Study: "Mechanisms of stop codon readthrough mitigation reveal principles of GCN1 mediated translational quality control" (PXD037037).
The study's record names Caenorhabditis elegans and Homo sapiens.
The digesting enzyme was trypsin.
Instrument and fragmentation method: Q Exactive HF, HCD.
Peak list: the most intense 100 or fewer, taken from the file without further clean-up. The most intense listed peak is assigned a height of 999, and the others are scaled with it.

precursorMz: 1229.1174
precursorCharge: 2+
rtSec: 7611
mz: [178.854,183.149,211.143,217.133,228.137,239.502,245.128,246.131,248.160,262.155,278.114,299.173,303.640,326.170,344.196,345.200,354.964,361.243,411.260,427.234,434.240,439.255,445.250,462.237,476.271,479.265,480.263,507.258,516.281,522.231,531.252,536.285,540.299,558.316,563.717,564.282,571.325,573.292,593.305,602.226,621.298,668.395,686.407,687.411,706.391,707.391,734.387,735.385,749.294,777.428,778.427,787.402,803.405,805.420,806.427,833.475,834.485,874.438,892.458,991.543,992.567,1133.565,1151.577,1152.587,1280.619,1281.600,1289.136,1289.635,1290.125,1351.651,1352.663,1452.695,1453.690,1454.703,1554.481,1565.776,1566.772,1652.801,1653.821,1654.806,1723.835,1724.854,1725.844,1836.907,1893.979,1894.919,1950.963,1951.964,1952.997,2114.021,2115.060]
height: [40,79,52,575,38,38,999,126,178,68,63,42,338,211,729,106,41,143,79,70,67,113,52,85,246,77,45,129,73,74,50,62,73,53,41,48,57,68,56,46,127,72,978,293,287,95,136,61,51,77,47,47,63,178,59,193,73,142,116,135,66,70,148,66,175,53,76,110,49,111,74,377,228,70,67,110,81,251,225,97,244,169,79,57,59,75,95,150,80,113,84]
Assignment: PFVYGGLASITAEC[+57.0215]GTFPIDLTK (prob. 99%)
Modified residues: carbamidomethylation on C14; Chemical formula: C113H173N25O34S; Error: -3.9 ppm; Matched intensity: 78%; Backbone bonds with an ion: 18 of 22; Protein: Kidney mitochondrial carrier protein 1 (SLC25A30, Q5SVS4); Residues: 8-30; Species: Homo sapiens; Residues the ladder does not order: P1-F2, G15-T16, P18-I19, T22-K23
What each peak is:
b_2 245.128
y_6 686.407
b_3 344.196
a_2 217.133
y_13 1452.695
y_6 M+1 687.411
a_7 706.391
y_15 1652.801
y_4 476.271
y_16 1723.835
y_13 M+1 1453.690
int(PID) 326.170
y_7 833.475
b_8 805.420
y_2 248.160
y_11 1280.619
y_19 M+1 1951.964
y_10 1151.577
y_3 361.243
b_9-18 874.438
b_7 734.387
y_9 991.543
b_4 507.258
b_6 621.298
b_2 M+1 246.131
b_9 892.458
int(PIDL) 439.255
y_20 2114.021
y_12 1351.651
y_14 1565.776
b_3 M+1 345.200
a_7 M+1 707.391
y_19 1950.963
y_14 M+1 1566.772
int(PI-28) 183.149
a_8 777.428
a_4 479.265
y_12 M+1 1352.663
int(PIDLT) 540.299
y_7 M+1 834.485
y_6-18 668.395
y_10-18 1133.565
y_13 M+2 1454.703
y_10 M+1 1152.587
int(YGG) 278.114
a_5 536.285
b_7 M+1 735.385
y_18 1893.979
b_8 M+1 806.427
y_17 1836.907
a_6 593.305
int(PI) 211.143
b_5 564.282
a_8 M+1 778.427
b_8-18 787.402
int(GGLA) 299.173